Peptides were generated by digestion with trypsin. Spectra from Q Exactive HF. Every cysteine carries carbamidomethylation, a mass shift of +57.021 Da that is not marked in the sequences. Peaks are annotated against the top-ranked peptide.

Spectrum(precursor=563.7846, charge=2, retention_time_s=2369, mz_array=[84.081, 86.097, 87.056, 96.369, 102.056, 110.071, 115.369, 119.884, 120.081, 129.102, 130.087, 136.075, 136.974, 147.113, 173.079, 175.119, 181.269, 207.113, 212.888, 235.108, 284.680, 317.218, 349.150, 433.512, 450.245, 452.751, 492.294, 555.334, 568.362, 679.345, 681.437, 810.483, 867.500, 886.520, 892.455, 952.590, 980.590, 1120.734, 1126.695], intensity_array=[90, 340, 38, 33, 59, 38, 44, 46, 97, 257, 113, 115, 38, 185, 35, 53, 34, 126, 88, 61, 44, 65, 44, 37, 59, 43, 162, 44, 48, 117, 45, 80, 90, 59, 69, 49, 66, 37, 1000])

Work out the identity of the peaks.
87.06: immonium N, 120.08: immonium F, 136.08: immonium Y, 175.12: y1, 207.11: a2, 235.11: b2, 349.15: b3, 450.25: y4, 679.35: y6, 892.46: y8

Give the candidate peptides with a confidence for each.
AYNVTQAFGR (very high)

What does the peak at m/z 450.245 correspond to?
It is y4 at m/z 450.245: the last 4 residues (AFGR), charge 1+.